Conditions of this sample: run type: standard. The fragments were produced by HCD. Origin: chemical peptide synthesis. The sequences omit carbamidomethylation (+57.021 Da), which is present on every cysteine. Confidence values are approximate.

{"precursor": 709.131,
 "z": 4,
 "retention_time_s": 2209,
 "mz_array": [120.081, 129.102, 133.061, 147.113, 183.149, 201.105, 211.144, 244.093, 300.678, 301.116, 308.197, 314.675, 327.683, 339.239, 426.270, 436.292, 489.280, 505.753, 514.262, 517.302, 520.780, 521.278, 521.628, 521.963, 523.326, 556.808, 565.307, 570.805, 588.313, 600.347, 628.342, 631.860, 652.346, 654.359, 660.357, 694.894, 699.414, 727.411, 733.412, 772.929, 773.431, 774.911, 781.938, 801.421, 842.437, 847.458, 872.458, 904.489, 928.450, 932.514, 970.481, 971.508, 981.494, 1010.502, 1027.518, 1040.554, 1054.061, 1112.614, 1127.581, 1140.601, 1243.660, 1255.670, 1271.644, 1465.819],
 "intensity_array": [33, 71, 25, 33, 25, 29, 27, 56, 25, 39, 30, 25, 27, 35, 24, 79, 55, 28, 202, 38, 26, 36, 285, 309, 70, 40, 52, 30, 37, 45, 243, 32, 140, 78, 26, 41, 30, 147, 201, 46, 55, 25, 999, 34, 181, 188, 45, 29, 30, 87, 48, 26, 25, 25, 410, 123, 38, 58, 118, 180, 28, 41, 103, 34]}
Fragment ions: 147.11 y1, 517.30 y4, 654.36 y5, 327.68 y5^2, 801.42 y6, 872.46 y7, 1040.55 y9, 520.78 y9^2, 1127.58 y10, 1255.67 y11, 1465.82 y13, 733.41 y13^2, 489.28 y13^3, 781.94 y14^2, 521.63 y14^3, 847.46 y15^2, 565.31 y15^3, 932.51 y17^2, 1054.06 y19^2, 628.34 b5, 314.68 b5^2, 727.41 b6, 842.44 b7, 1027.52 b9, 514.26 b9^2, 1140.60 b10, 570.81 b10^2, 1271.64 b11, 129.10 y1-18, 772.93 y14-18^2, 773.43 y14-17^2, 505.75 b9-17^2, 600.35 a5, 699.41 a6, 1112.61 a10, 183.15 int PL-28, 211.14 int PL, 244.09 int DQ, 301.12 int DQG, 308.20 int PPL, 339.24 int PLK, 426.27 int PLKS, 436.29 int PPLK, 523.33 int PPLKS, 120.08 F immonium, 521.96 y14^3 M+1
Peptide: TREQLVDQGIMPPLKSPAAFHEQIK
Confidence: 99%
Modifications: none | Elemental formula: C126H205N35O37S | Theoretical neutral mass: 2832.4956 Da | Bond coverage: 16 of 24